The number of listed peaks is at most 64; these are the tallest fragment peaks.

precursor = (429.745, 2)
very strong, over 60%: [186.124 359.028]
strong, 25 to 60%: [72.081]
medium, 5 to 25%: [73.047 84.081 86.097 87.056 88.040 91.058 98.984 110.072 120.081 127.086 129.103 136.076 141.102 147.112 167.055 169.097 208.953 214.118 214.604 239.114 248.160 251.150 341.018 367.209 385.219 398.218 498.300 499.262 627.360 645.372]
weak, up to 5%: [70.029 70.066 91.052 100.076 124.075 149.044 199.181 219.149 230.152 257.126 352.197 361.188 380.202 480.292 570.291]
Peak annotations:
147.112: y1 +K
248.160: y2 +T
385.219: y3 +H
498.300: y4 +I
645.372: y5 +F
214.118: b2 +NV
361.188: b3 +F
129.103: y1-H2O
230.152: y2-H2O
367.209: y3-H2O
480.292: y4-H2O
627.360: y5-H2O
87.056: a1
186.124: a2
239.114: int HT
251.150: int IH
352.197: int IHT
398.218: int FIH
499.262: int FIHT
72.081: imm V
84.081: imm K-NH3
86.097: imm L/I
110.072: imm H
120.081: imm F
Match: NVFIHTK
Conf.: 0.98
Runners-up: none
Chemical formula: C40H63N11O10 | Monoisotopic mass: 857.4759 Da | Explained intensity: 61% | Cleavages seen: 5 of 6 | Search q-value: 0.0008 | Order taken from the database: N1-V2

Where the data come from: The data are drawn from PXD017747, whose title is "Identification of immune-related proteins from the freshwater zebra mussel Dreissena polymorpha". Species: Dreissena polymorpha. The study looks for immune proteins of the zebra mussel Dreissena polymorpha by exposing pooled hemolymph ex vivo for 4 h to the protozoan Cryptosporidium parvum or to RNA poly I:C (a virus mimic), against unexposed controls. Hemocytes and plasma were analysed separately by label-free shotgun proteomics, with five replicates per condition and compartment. Proteins were cut into peptides with trypsin. Source instrument: Q Exactive HF.